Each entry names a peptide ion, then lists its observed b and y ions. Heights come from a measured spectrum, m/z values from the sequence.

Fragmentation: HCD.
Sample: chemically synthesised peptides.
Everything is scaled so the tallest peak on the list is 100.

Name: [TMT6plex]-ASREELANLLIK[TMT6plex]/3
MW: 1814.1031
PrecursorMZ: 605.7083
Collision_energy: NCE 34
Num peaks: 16
272.674 6 b3^2
337.195 10 b4^2
376.276 77 y1
401.716 35 b5^2
458.258 13 b6^2
489.360 100 y2
493.777 23 b7^2
550.799 87 b8^2
602.444 55 y3
607.341 81 b9^2
663.883 58 b10^2
715.528 10 y4
720.425 13 b11^2
900.608 3 y6
1013.692 3 y7
1100.590 3 b8

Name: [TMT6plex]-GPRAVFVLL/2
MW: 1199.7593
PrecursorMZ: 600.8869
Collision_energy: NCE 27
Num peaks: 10
132.102 4 y1
245.186 13 y2
355.729 2 b5^2
429.263 5 b6^2
478.798 30 b7^2
535.340 100 b8^2
710.451 2 b5
857.519 3 b6
956.588 14 b7
1069.672 4 b8

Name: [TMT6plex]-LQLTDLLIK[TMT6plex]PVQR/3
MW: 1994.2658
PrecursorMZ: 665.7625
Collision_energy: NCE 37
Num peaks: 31
175.119 43 y1
303.178 5 y2
343.254 30 b1
402.246 1 y3
428.782 11 y5^2
471.313 29 b2
485.324 15 y6^2
499.299 48 y4
541.866 12 y7^2
584.397 15 b3
598.408 100 y8^2
655.922 5 y9^2
685.445 6 b4
706.445 9 y10^2
748.994 45 b9^2
762.987 9 y11^2
797.521 2 b10^2
800.472 60 b5
827.017 14 y12^2
847.055 5 b11^2
856.557 15 y5
911.084 12 b12^2
913.556 18 b6
969.641 12 y6
1026.640 11 b7
1082.725 6 y7
1139.724 5 b8
1195.809 3 y8
1310.836 3 y9
1411.883 5 y10
1524.968 2 y11

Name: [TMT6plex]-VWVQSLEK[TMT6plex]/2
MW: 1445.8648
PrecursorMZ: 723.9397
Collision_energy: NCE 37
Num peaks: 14
329.239 100 b1
376.276 47 y1
505.318 30 y2
515.318 66 b2
614.386 38 b3
618.402 19 y3
705.434 43 y4
742.445 27 b4
829.477 18 b5
833.493 40 y5
932.561 31 y6
942.561 10 b6
1071.604 12 b7
1118.641 41 y7

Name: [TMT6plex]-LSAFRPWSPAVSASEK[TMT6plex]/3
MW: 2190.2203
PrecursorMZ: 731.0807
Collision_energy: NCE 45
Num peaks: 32
332.197 6 y4^2
343.254 68 b1
376.276 83 y1
402.750 12 b5^2
430.286 69 b2
451.276 3 b6^2
501.323 100 b3
505.318 24 y2
544.316 4 b7^2
587.832 8 b8^2
592.350 41 y3
636.359 5 b9^2
648.392 45 b4
663.387 25 y4
671.877 19 b10^2
694.375 1 y11^2
721.411 9 b11^2
750.419 44 y5
764.927 7 b12^2
772.425 1 y12^2
800.446 2 b13^2
849.488 11 y6
920.525 8 y7
924.994 2 y15^2
1017.578 18 y8
1087.625 1 b7
1104.610 5 y9
1174.657 1 b8
1271.710 1 b9
1290.689 1 y10
1342.747 4 b10
1387.742 3 y11

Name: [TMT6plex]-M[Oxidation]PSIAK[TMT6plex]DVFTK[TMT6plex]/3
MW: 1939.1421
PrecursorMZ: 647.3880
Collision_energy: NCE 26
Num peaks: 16
376.276 9 y1
377.206 37 b1
477.323 9 y2
551.838 6 b6^2
598.376 5 y6^2
609.352 55 b7^2
624.392 17 y3
633.895 10 y7^2
658.886 13 b8^2
674.374 3 b4
690.437 7 y8^2
723.460 30 y4
732.420 8 b9^2
733.953 3 y9^2
782.479 100 y10^2
838.487 5 y5

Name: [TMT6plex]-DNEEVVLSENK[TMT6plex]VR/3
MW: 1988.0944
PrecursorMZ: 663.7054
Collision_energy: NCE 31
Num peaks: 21
175.119 42 y1
345.197 25 b1
373.248 83 y4^2
481.285 17 y6^2
537.827 17 y7^2
587.361 8 y8^2
588.283 17 b3
636.896 58 y9^2
701.417 25 y10^2
717.325 67 b4
765.938 8 y11^2
816.394 83 b5
822.960 67 y12^2
858.464 58 b11^2
874.531 17 y5
907.999 100 b12^2
915.462 58 b6
961.563 33 y6
1074.647 17 y7
1173.715 17 y8
1244.621 17 b9

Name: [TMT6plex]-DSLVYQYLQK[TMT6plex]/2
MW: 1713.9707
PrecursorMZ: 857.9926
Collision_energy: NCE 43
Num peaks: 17
345.197 51 b1
376.276 43 y1
432.229 83 b2
504.334 31 y2
545.313 100 b3
617.418 21 y3
644.382 75 b4
780.482 18 y4
807.445 28 b5
908.540 7 y5
935.504 26 b6
1071.604 8 y6
1098.567 8 b7
1170.672 2 y7
1211.651 2 b8
1339.710 1 b9
1370.788 1 y9